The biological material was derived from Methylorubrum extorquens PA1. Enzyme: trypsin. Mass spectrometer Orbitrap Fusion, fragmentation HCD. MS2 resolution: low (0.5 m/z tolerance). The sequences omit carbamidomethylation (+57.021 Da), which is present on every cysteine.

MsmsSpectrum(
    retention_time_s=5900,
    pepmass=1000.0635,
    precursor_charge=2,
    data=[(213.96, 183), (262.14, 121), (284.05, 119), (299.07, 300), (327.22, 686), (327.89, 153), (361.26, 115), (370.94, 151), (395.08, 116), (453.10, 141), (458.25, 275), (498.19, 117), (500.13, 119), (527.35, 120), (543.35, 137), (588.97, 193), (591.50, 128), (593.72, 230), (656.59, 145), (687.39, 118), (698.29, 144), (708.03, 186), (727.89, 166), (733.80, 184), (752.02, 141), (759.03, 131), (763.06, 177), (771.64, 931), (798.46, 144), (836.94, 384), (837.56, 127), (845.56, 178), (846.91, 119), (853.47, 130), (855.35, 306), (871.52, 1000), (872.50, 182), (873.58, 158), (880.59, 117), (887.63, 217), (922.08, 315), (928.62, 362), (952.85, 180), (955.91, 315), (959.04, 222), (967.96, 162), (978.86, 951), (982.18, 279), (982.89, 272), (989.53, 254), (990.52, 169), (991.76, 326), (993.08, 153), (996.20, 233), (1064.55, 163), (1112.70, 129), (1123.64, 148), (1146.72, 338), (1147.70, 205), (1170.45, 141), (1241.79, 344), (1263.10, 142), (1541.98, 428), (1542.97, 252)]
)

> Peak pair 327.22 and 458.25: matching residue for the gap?
Spacing 131.03 -> methionine (M), residue mass 131.04.

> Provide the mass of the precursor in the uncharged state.
It comes to 1998.112 Da, via (m/z − 1.00728) × 2.

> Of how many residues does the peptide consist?
19 residues.

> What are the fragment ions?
[(262.14, "y2"), (361.26, "y3"), (871.52, "y9"), (1146.72, "y11"), (687.39, "y13(2+)"), (1541.98, "y15"), (771.64, "y15(2+)"), (836.94, "y16(2+)"), (922.08, "y18(2+)"), (327.22, "b3"), (458.25, "b4"), (853.47, "b8"), (527.35, "a5"), (872.50, "y9 M+1"), (1147.70, "y11 M+1"), (1542.97, "y15 M+1")]

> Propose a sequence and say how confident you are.
(carb)-IGIMPANIFKPGSVGIVSR
Posterior probability: 0.85
Other candidates: other (0.15)

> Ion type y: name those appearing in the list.
y2, y3, y9, y11, y13, y15, y16 and y18.

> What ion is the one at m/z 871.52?
m/z 871.52 is identified as y9, representing the last 9 residues (PGSVGIVSR), charge 1+.

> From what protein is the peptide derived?
Succinate--CoA ligase [ADP-forming] subunit alpha (sucD, A0AAX3WME1), residues 135 to 153.

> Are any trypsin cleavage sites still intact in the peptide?
No site was missed.